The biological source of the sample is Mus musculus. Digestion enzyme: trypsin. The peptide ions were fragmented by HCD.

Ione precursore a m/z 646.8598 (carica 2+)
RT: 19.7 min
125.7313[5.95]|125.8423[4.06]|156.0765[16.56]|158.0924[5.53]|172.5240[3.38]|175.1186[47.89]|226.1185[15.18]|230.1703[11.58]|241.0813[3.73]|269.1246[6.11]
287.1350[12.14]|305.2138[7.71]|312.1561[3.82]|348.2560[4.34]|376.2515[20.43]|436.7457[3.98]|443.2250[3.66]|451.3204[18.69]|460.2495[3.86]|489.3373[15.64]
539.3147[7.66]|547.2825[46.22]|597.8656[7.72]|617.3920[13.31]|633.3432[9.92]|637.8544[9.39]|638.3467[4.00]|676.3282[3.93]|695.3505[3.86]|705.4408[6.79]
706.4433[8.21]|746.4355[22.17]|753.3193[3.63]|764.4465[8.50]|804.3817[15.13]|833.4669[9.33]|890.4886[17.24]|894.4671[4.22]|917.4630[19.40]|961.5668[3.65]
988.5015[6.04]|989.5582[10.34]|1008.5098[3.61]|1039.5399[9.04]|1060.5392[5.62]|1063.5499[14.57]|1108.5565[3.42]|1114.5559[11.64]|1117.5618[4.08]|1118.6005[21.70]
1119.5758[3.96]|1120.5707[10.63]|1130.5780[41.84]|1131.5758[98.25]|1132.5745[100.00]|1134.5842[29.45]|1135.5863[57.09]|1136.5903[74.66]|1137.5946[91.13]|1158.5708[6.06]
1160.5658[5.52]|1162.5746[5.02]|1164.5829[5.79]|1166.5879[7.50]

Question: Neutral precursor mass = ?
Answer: 1291.705 Da [(m/z − 1.00728) × 2].

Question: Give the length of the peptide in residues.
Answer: Length: 9 residues.

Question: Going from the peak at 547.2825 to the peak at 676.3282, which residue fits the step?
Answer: The distance between the peaks is 129.0457, which fits the residue mass of glutamate (E), 129.0426.

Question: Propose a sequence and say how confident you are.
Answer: (+304.21)-AIQESGVER, probability 99%

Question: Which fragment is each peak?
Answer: 175.1186: y(1), 460.2495: y(4), 547.2825: y(5), 676.3282: y(6), 804.3817: y(7), 917.4630: y(8), 376.2515: b(1), 489.3373: b(2), 617.3920: b(3), 746.4355: b(4), 833.4669: b(5), 890.4886: b(6), 989.5582: b(7), 1118.6005: b(8), 158.0924: y(1)-NH3, 287.1350: y(2)-NH3, 443.2250: y(4)-NH3, 348.2560: a(1), 961.5668: a(7), 637.8544: prec-H2O²⁺, 638.3467: prec-NH3²⁺, 305.2138: cleaved tag

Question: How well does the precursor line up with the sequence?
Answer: The error is -0.5 ppm, given a calculated m/z of 646.8601.